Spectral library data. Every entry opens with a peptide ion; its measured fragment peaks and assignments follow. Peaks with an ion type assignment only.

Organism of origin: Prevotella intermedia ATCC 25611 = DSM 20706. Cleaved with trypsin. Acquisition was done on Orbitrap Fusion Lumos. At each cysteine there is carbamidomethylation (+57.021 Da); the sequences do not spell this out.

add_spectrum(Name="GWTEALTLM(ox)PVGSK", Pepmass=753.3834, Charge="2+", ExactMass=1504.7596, mzs=[129.102,147.113,159.091,203.102,213.087,216.113,231.098,244.108,284.124,291.166,302.135,327.146,345.156,456.188,469.277,487.288,517.240,527.225,545.236,570.325,634.323,683.409,741.357,747.407,784.456,848.455,897.540,961.539,968.577,1032.576,1097.620,1161.617,1198.667,1262.664], intensities=[10,6,10,9,6,24,19,46,7,30,20,11,12,10,8,100,6,10,7,19,27,14,6,24,33,51,26,35,21,27,12,13,13,10], assignment=["y1-H2O","y1","immonium W","int TE-CO","int TE-H2O","a2","int TE","b2","int TEA-H2O","y3","int TEA","b3-H2O","b3","b4-H2O","y5-H2O","y5","a5","b5-H2O","b5","y6-CH4SO","y6","y7-CH4SO","b7-H2O","y7","y8-CH4SO","y8","y9-CH4SO","y9","y10-CH4SO","y10","y11-CH4SO","y11","y12-CH4SO","y12"])
Conf.: 99%

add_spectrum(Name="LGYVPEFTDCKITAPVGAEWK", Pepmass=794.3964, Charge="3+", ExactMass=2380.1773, mzs=[120.081,129.102,136.076,147.113,159.092,171.113,199.108,227.103,333.193,334.177,374.172,590.246,590.294,786.413,857.451,861.926,958.501,974.972,1024.508,1071.584,1359.690], intensities=[6,12,100,7,13,6,6,13,15,50,9,15,9,28,6,8,12,47,6,15,6], assignment=["immonium F","y1-H2O","immonium Y","y1","immonium W","b2","int PE-CO","int PE","y2","b3","int PEF","int PEFTD","y5","y7","y8","y15^2+","y9","y17^2+","y18^2+","y10","y12"])
Conf.: 99%

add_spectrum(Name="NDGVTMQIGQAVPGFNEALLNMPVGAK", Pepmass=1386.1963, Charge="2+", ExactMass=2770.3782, mzs=[275.171,358.173,361.154,369.141,386.167,470.189,471.293,545.236,600.245,601.230,602.334,616.273,716.377,729.290,746.315,829.460,859.398,942.544,1013.581,1087.524,1098.495,1115.516,1214.587,1256.668,1540.788,1557.810,1656.879,1727.914,1912.991], intensities=[9,7,12,6,6,9,51,9,6,8,21,12,24,9,11,20,8,14,10,25,7,12,8,7,11,100,13,8,11], assignment=["y3","a4","int TMQ","b4-NH3","b4","b5-NH3","y5","int PGFNE","b6-H2O","b6-NH3","y6","int PGFNEA","y7","b7-NH3","b7","y8","b8","y9","y10","a11","b11-NH3","b11","b12","y12","y15-NH3","y15","y16","y17","y19"])
Conf.: 99%